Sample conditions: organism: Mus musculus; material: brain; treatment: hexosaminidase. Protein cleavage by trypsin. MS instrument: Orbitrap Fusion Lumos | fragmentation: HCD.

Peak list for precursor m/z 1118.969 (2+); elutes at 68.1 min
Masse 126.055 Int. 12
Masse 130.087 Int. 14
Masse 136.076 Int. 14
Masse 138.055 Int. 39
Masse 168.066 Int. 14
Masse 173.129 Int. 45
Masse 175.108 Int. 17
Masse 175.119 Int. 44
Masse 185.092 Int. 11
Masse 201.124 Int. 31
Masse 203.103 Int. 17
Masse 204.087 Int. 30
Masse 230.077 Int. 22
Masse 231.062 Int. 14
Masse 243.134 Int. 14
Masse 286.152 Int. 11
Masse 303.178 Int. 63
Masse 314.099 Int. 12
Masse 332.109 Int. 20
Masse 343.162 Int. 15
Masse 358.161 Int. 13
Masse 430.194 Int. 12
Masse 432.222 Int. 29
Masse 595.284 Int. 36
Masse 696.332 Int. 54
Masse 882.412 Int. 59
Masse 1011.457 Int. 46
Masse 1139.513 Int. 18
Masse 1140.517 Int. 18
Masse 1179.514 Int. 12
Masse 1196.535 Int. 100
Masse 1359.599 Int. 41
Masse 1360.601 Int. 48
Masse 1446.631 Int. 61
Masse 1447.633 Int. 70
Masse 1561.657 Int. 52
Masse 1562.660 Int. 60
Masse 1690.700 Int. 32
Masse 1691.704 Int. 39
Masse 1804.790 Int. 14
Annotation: 175.119 [y1] | 303.178 [y2] | 432.222 [y3] | 595.284 [y4] | 696.332 [y5] | 882.412 [y6] | 1011.457 [y7] | 1139.513 [y8] | 1196.535 [y9] | 1359.599 [y10] | 1446.631 [y11] | 1561.657 [y12] | 1690.700 [y13] | 203.103 [b2] | 286.152 [y2-NH3] | 1179.514 [y9-NH3] | 185.092 [b2-H2O] | 175.108 [a2] | 231.062 [internal-N(+0.98)D] | 243.134 [internal-LE] | 314.099 [internal-TN(+0.98)D-H2O] | 332.109 [internal-TN(+0.98)D] | 358.161 [internal-DLE] | 136.076 [imm. Y] | 1140.517 [y8 iso1] | 1360.601 [y10 iso1] | 1447.633 [y11 iso1] | 1562.660 [y12 iso1] | 1691.704 [y13 iso1]
Possible peptides:
#1 TTN(+0.98)DLEDSYGQEWTYEQR with an M+1 precursor, probable
Monoisotopic mass: 2234.9240 Da
Backbone bonds with an ion: 14 of 17
Protein match: Sodium/potassium-transporting ATPase subunit alpha-2 (Atp1a2, Q6PIE5)
Position in protein: 891-908
Protein's organism: Mus musculus